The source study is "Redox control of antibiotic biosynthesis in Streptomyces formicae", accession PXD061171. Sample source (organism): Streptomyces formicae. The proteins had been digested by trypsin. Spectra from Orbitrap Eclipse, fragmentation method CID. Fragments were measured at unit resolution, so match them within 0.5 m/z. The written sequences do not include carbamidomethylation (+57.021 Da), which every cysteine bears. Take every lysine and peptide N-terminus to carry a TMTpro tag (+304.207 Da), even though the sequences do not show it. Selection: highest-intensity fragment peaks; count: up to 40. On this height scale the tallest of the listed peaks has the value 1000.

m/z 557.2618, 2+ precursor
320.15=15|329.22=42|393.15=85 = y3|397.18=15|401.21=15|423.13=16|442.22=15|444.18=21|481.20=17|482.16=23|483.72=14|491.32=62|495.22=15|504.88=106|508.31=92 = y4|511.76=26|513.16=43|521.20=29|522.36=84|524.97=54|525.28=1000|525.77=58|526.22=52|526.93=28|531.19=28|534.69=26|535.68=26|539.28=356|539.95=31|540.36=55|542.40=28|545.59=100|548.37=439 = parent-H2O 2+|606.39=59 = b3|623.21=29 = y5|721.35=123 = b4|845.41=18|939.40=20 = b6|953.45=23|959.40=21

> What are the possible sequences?
ADDDAM(ox)R, probability 99%

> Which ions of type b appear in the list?
b3, b4 and b6.

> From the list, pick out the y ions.
y3, y4 and y5.

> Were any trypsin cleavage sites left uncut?
Missed cleavages: none.

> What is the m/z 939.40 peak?
The ion observed at m/z 939.40 is b6. It represents the first 6 residues (ADDDAM), charge 1+.